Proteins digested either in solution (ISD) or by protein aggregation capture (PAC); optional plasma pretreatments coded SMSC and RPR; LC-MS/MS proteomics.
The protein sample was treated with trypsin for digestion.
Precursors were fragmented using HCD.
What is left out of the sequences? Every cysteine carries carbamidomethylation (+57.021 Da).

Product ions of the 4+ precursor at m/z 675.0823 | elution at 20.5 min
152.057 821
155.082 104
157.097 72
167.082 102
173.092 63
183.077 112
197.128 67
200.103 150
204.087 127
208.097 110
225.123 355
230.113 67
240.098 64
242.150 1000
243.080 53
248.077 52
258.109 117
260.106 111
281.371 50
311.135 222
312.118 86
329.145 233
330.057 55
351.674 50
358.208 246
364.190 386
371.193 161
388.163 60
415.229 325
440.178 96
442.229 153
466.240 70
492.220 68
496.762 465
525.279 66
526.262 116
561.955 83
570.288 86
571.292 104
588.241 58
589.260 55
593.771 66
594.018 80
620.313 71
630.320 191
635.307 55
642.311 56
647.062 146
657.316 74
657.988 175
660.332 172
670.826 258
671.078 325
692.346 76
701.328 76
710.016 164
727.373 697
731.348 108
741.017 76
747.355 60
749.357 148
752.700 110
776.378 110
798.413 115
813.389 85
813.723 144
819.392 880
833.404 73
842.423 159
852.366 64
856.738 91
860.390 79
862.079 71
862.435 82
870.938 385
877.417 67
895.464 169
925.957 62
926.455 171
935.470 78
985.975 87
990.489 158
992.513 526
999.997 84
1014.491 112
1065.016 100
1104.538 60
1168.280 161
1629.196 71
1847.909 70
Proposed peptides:
1. LQEAQMQQGPEAHKEPPAPSQGPGGK - 0.99
Modified residues: none | Chemical formula: C114H181N35O39S | Monoisotopic mass: 2696.2977 Da | Share of listed intensity explained: 64% | Backbone bonds with an ion: 15 of 25 | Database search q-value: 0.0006
Peaks accounted for:
242.150 → b2
819.392 → y24 3+
727.373 → y8
992.513 → y11
496.762 → y11 2+
364.190 → y8 2+
870.938 → y18 2+
225.123 → b2-NH3
415.229 → y5
671.078 → prec-NH3 4+ isotope
670.826 → prec-NH3 4+
358.208 → y4
329.145 → int(QEA)
311.135 → int(QEA-H2O)
630.320 → y7
926.455 → y19-NH3 2+
895.464 → y10
710.016 → y21 3+
371.193 → b3
842.423 → y17 2+
990.489 → y20-NH3 2+
442.229 → b4
200.103 → int(AQ)
258.109 → int(QE)
798.413 → y9
260.106 → int(QM)
776.378 → y23 3+
752.700 → y22 3+
155.082 → int(GP)
985.975 → b18 2+
570.288 → b5
561.955 → y17 3+
701.328 → b6
862.079 → y25 3+
466.240 → int(EAHK)
230.113 → int(QE-CO)
240.098 → int(QE-H2O)
925.957 → y19-H2O 2+
388.163 → int(QMQ)
1104.538 → y12-NH3